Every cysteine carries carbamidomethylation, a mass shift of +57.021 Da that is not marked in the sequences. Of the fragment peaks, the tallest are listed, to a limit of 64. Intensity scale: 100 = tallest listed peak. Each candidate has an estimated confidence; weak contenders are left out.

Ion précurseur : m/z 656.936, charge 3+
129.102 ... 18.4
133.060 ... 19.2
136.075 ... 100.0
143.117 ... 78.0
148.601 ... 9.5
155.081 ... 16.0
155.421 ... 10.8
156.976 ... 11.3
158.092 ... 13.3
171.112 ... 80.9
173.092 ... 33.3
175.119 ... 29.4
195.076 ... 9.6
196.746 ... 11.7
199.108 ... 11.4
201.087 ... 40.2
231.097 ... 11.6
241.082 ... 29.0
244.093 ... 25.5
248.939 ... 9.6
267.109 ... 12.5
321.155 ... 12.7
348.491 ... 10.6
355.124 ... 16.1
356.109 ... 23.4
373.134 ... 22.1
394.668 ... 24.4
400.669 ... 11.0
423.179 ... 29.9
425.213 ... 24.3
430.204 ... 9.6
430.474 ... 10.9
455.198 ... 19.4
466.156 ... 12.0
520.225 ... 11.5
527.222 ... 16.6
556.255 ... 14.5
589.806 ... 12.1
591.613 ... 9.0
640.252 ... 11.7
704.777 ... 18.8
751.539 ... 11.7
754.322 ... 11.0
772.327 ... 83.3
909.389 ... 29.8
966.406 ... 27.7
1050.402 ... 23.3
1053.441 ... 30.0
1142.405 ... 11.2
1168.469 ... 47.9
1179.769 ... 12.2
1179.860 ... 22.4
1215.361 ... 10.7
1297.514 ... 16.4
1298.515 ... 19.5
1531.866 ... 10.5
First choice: VAEEDQEDSGHDTMSYR (confidence 99%)
Formula: C78H117N23O35S
Calculated monoisotopic mass: 1967.7803 Da
Bonds covered: 10 of 16
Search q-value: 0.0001
Species: Homo sapiens
Residues the ladder does not order: V1-A2, E3-Q6, D12-T13, S15-Y16
Marked peaks:
129.102 ... 18.4 <unassigned>
133.060 ... 19.2 <unassigned>
136.075 ... 100.0 <imm. Y>
143.117 ... 78.0 <a2>
148.601 ... 9.5 <unassigned>
155.081 ... 16.0 <unassigned>
155.421 ... 10.8 <unassigned>
156.976 ... 11.3 <unassigned>
158.092 ... 13.3 <y1-NH3>
171.112 ... 80.9 <b2>
173.092 ... 33.3 <AE-CO internal>
175.119 ... 29.4 <y1>
195.076 ... 9.6 <unassigned>
196.746 ... 11.7 <unassigned>
199.108 ... 11.4 <unassigned>
201.087 ... 40.2 <AE internal>
231.097 ... 11.6 <unassigned>
241.082 ... 29.0 <unassigned>
244.093 ... 25.5 <DQ internal>
248.939 ... 9.6 <unassigned>
267.109 ... 12.5 <unassigned>
321.155 ... 12.7 <y2-NH3>
348.491 ... 10.6 <unassigned>
355.124 ... 16.1 <EDQ-H2O internal>
356.109 ... 23.4 <unassigned>
373.134 ... 22.1 <EDQ internal>
394.668 ... 24.4 <unassigned>
400.669 ... 11.0 <unassigned>
423.179 ... 29.9 <unassigned>
425.213 ... 24.3 <y3>
430.204 ... 9.6 <unassigned>
430.474 ... 10.9 <unassigned>
455.198 ... 19.4 <y7^2+>
466.156 ... 12.0 <unassigned>
520.225 ... 11.5 <unassigned>
527.222 ... 16.6 <y9^2+>
556.255 ... 14.5 <y4>
589.806 ... 12.1 <unassigned>
591.613 ... 9.0 <unassigned>
640.252 ... 11.7 <y11-H2O^2+>
704.777 ... 18.8 <y12-NH3^2+>
751.539 ... 11.7 <unassigned>
754.322 ... 11.0 <y6-H2O>
772.327 ... 83.3 <y6>
909.389 ... 29.8 <y7>
966.406 ... 27.7 <y8>
1050.402 ... 23.3 <unassigned>
1053.441 ... 30.0 <y9>
1142.405 ... 11.2 <unassigned>
1168.469 ... 47.9 <y10>
1179.769 ... 12.2 <unassigned>
1179.860 ... 22.4 <unassigned>
1215.361 ... 10.7 <unassigned>
1297.514 ... 16.4 <y11>
1298.515 ... 19.5 <y11 isotope>
1531.866 ... 10.5 <unassigned>

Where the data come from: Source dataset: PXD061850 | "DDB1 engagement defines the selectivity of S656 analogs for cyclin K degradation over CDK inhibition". The sample under study is from Homo sapiens. Experimental condition: strain: OCI-AML5; material: cells. The digest was prepared with trypsin. Mass spectrometer Q Exactive HF, fragmentation HCD.